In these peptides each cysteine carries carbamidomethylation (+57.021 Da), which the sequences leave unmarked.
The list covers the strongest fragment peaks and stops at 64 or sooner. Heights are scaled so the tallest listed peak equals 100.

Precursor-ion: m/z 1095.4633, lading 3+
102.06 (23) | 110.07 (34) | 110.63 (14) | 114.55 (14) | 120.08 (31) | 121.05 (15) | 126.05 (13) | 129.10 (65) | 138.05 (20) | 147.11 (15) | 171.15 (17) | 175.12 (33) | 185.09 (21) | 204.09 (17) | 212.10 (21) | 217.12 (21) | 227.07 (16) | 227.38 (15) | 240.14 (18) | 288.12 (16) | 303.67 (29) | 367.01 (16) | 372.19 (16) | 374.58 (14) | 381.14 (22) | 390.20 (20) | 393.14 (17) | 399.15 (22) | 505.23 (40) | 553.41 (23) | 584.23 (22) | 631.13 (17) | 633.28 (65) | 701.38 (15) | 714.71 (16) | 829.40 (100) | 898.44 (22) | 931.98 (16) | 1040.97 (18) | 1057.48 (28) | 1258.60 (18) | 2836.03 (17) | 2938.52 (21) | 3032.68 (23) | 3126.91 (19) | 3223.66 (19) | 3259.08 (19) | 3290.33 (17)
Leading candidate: not identified
Precursor neutral mass: 3283.368 Da

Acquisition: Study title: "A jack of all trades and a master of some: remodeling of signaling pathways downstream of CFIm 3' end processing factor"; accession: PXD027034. The sample was prepared from Homo sapiens. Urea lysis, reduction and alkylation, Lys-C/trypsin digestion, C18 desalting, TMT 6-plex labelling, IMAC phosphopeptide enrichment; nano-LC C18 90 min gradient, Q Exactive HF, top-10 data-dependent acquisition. The instrument used was Q Exactive HF.